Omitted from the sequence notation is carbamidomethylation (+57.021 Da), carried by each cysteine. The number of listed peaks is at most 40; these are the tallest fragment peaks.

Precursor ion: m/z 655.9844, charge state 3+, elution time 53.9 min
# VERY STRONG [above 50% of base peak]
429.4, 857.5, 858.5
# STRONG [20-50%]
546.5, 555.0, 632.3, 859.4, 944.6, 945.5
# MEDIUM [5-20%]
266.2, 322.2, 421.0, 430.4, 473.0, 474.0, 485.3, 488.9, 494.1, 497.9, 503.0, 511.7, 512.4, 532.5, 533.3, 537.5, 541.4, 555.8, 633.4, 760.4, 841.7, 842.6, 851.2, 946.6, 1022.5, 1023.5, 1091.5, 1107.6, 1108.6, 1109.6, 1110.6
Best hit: HKPFFSN[Deamidated]YSPQFYFR - 95%
Modified residues: deamidation on N7
Monoisotopic mass: 1964.9210 Da
Mass error: +5.3 ppm
Share of listed intensity explained: 71%
Cleavages seen: 8 of 14
Protein match: Elongation factor Tu (tuf, U1G9Y4)
Protein positions: 323-337
Taxon: Cutibacterium granulosum
Precursor neutral mass: 1964.931 Da
Annotation:
y2	322.2
y3	485.3
y4	632.3
y5	760.4
y6	857.5
y6^2	429.4
y7	944.6
y7^2	473.0
y8	1107.6
y13^2	851.2
b2	266.2
b8	1022.5
b8^2	511.7
b9	1109.6
b8-18^2	503.0
b9-18	1091.5
b9-18^2	546.5
y4 13C	633.4
y6 13C	858.5
y7 13C	945.5
b8 13C	1023.5
b9 13C	1110.6

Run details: Organism: Cutibacterium granulosum DSM 20700. Enzymatic digestion was performed using trypsin. Fragmentation: CID; instrument: Orbitrap Fusion Lumos. Fragment m/z values are accurate only to about 0.5.